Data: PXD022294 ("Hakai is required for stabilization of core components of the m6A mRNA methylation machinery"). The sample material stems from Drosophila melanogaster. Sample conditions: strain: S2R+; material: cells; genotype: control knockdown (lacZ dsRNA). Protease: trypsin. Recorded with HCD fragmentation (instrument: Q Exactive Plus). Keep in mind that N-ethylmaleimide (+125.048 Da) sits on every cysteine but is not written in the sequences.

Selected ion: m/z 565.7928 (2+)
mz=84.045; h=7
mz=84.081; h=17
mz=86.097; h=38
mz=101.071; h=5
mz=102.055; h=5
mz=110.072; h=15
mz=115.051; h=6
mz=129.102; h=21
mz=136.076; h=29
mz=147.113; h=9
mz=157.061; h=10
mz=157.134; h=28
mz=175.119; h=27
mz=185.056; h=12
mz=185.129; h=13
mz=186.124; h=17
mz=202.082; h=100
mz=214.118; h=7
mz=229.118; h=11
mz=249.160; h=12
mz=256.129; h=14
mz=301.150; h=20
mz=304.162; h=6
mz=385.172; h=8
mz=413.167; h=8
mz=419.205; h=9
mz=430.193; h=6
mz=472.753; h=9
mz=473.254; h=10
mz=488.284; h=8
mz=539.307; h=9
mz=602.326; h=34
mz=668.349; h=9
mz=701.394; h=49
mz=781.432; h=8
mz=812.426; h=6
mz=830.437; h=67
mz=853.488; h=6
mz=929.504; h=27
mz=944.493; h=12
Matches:
- SNVEVNALER: 99%
Modifications: none
Chemical formula: C46H79N15O18
Monoisotopic mass: 1129.5728 Da
Explained intensity: 70%
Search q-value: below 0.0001
Species: Drosophila melanogaster
Precursor neutral mass: 1129.571 Da
Order taken from the database: S1-N2, A7-L8
Labelled peaks:
mz=84.045; h=7; id=immonium E-H2O
mz=84.081; h=17; id=?
mz=86.097; h=38; id=immonium L/I
mz=101.071; h=5; id=?
mz=102.055; h=5; id=immonium E
mz=110.072; h=15; id=?
mz=115.051; h=6; id=?
mz=129.102; h=21; id=?
mz=136.076; h=29; id=?
mz=147.113; h=9; id=?
mz=157.061; h=10; id=?
mz=157.134; h=28; id=AL-CO internal
mz=175.119; h=27; id=y1
mz=185.056; h=12; id=b2-NH3
mz=185.129; h=13; id=AL internal
mz=186.124; h=17; id=NV-CO internal
mz=202.082; h=100; id=b2
mz=214.118; h=7; id=NV internal
mz=229.118; h=11; id=VE internal
mz=249.160; h=12; id=?
mz=256.129; h=14; id=?
mz=301.150; h=20; id=b3
mz=304.162; h=6; id=y2
mz=385.172; h=8; id=?
mz=413.167; h=8; id=b4-NH3
mz=419.205; h=9; id=?
mz=430.193; h=6; id=b4
mz=472.753; h=9; id=?
mz=473.254; h=10; id=?
mz=488.284; h=8; id=y4
mz=539.307; h=9; id=?
mz=602.326; h=34; id=y5
mz=668.349; h=9; id=?
mz=701.394; h=49; id=y6
mz=781.432; h=8; id=?
mz=812.426; h=6; id=y7-H2O
mz=830.437; h=67; id=y7
mz=853.488; h=6; id=?
mz=929.504; h=27; id=y8
mz=944.493; h=12; id=?